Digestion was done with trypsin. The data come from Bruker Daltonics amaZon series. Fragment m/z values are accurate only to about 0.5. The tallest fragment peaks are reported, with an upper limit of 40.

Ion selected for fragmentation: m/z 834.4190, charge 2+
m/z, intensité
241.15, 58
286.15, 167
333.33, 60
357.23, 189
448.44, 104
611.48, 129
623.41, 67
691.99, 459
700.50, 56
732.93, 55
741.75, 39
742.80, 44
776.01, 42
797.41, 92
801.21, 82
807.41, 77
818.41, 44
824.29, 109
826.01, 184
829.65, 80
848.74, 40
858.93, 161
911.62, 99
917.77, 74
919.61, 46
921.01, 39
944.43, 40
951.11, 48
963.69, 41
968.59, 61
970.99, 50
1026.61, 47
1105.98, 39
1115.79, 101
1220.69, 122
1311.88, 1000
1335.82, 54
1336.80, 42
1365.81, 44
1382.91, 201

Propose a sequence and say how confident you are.
DAVAPVFEDLYDSVK
Confidence: 0.99

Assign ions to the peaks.
b3 = 286.15, y3 = 333.33, b4 = 357.23, y4 = 448.44, y5 = 611.48, y12++ = 691.99, b7 = 700.50, y13++ = 741.75, b8 = 829.65, b9 = 944.43, y8 = 968.59, y9 = 1115.79, b11 = 1220.69, y11 = 1311.88, b12 = 1335.82, b12 13C = 1336.80, y12-NH3 = 1365.81, y12 = 1382.91